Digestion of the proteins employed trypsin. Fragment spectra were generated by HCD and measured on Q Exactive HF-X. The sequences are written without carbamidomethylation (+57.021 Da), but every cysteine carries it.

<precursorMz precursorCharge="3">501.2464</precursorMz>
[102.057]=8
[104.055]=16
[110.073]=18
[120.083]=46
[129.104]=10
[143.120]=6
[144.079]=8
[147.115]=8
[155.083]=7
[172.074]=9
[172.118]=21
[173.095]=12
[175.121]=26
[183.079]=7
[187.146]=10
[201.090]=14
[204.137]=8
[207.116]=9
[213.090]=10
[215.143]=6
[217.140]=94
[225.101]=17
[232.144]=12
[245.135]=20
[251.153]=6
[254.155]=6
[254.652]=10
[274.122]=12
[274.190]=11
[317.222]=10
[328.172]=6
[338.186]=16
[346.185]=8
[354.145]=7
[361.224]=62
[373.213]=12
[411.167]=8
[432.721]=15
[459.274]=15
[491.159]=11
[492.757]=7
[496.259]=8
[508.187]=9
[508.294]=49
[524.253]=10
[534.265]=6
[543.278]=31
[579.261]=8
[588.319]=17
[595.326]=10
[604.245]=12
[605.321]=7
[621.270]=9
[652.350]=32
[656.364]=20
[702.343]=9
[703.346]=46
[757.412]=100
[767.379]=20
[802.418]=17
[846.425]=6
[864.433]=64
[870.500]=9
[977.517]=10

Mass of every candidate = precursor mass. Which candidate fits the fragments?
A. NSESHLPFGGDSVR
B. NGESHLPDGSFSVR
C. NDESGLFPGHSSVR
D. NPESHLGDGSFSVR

Chosen: B (NGESHLPDGSFSVR). Matched b and y ions per candidate: 3 for A, 12 for B, 3 for C and 8 for D.

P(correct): 0.99
What each peak is: 102.057 (immonium E), 110.073 (immonium H), 120.083 (immonium F), 144.079 (a2+), 172.074 (b2+), 175.121 (y1+), 254.652 (y4++), 274.190 (y2+), 338.186 (int. SHL), 354.145 (int. ESH), 361.224 (y3+), 411.167 (int. GESH), 432.721 (y8++), 508.187 (b5-NH3+), 508.294 (y4+), 595.326 (y5+), 621.270 (b6-NH3+), 652.350 (y6+), 767.379 (y7+), 846.425 (y8-H2O+), 864.433 (y8+), 977.517 (y9+)